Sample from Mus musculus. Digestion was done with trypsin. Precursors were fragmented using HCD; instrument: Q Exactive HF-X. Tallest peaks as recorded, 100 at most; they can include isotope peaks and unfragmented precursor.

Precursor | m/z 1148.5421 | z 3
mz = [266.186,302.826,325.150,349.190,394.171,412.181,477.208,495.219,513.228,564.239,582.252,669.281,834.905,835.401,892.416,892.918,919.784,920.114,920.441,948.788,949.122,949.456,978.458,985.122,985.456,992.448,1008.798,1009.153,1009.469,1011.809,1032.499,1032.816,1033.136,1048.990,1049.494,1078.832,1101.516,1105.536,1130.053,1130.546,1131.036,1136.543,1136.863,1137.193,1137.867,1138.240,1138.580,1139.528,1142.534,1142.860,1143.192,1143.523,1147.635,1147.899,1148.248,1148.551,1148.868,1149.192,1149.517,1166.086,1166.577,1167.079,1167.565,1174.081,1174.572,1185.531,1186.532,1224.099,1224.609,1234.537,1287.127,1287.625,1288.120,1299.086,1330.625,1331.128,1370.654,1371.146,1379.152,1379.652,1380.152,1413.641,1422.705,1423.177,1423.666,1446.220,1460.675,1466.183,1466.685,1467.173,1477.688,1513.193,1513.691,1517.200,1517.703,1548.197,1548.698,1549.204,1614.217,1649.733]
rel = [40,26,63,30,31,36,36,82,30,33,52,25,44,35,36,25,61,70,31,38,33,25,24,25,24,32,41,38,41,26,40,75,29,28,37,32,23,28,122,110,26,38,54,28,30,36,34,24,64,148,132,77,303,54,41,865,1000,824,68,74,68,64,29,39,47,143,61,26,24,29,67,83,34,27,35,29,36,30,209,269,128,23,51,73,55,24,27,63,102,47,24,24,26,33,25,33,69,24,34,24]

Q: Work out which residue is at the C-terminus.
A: Lysine, symbol K.

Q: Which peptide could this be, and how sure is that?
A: [-17.0265]-QVNSTSSPSPEHLLAEDRVLDHAEENNAAMAK (prob. 0.99)

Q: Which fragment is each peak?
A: [(325.150, "b3"), (349.190, "y3"), (394.171, "b4-H2O"), (412.181, "b4"), (495.219, "b5-H2O"), (513.228, "b5"), (582.252, "b6-H2O"), (669.281, "b7-H2O"), (834.905, "y15++"), (835.401, "y15++ iso1"), (892.416, "y16++"), (892.918, "y16++ iso1"), (992.448, "y18++"), (1048.990, "y19++"), (1049.494, "y19++ iso1"), (1105.536, "y20++"), (1130.053, "b21++"), (1130.546, "b21++ iso1"), (1142.534, "precursor-H2O+++"), (1142.860, "precursor-NH3+++"), (1143.192, "precursor-NH3+++ iso1"), (1143.523, "precursor-NH3+++ iso2"), (1174.081, "y21++"), (1185.531, "y11"), (1186.532, "y11 iso1"), (1234.537, "b12"), (1287.127, "y23++"), (1287.625, "y23++ iso1"), (1288.120, "y23++ iso2"), (1330.625, "y24++"), (1331.128, "y24++ iso1"), (1370.654, "y25-NH3++"), (1371.146, "y25-NH3++ iso1"), (1379.152, "y25++"), (1379.652, "y25++ iso1"), (1380.152, "y25++ iso2"), (1413.641, "y13"), (1422.705, "y26++"), (1460.675, "b14"), (1466.183, "y27++"), (1466.685, "y27++ iso1"), (1548.197, "b29++"), (1548.698, "b29++ iso1"), (1549.204, "b29++ iso2")]

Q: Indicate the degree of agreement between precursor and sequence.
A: With a calculated m/z of 1148.5426, the error comes to -0.4 ppm.

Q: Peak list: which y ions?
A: y3, y11, y13, y15, y16, y18, y19, y20, y21, y23, y24, y25, y26 and y27.

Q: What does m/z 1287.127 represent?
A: The peak at m/z 1287.127 comes from y23++, that is, the last 23 residues (PEHLLAEDRVLDHAEENNAAMAK), charge 2+.